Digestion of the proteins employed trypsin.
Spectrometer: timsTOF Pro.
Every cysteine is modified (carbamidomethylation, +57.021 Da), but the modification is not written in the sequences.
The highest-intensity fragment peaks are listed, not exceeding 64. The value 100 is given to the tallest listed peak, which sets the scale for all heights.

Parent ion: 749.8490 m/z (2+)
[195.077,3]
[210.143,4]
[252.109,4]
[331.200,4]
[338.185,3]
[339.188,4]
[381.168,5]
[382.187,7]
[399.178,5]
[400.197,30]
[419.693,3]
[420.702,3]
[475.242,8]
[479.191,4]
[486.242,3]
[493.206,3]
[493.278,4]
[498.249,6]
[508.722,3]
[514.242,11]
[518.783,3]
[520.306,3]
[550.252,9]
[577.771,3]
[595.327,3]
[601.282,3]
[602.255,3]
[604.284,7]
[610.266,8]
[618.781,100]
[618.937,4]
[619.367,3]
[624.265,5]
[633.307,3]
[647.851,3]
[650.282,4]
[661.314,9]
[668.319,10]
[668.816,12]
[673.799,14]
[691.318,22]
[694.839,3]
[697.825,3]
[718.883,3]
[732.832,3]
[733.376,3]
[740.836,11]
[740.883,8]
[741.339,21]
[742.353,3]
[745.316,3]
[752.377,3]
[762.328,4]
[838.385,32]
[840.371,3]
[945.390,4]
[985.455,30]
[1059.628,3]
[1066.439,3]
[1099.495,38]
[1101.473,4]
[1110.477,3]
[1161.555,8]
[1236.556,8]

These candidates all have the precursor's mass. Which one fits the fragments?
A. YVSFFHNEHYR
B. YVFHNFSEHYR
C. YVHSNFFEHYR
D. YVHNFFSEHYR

D, YVHNFFSEHYR. Matches (b and y ions) = 6 for A, 10 for B, 10 for C and 15 for D.

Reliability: 99%
Peak annotations: 618.781 -> y9^2, 1099.495 -> y8, 838.385 -> y6, 985.455 -> y7, 400.197 -> b3, 691.318 -> y5, 741.339 -> p-17^2, 668.816 -> y10^2 M+1, 514.242 -> b4, 740.836 -> p-18^2, 668.319 -> y10^2, 550.252 -> y8^2, 661.314 -> b5, 1236.556 -> y9, 610.266 -> y9-17^2, 475.242 -> y3, 382.187 -> b3-18, 604.284 -> y4, 498.249 -> internal VHNF, 399.178 -> internal HNF, 252.109 -> internal HN, 419.693 -> y6^2, 338.185 -> y2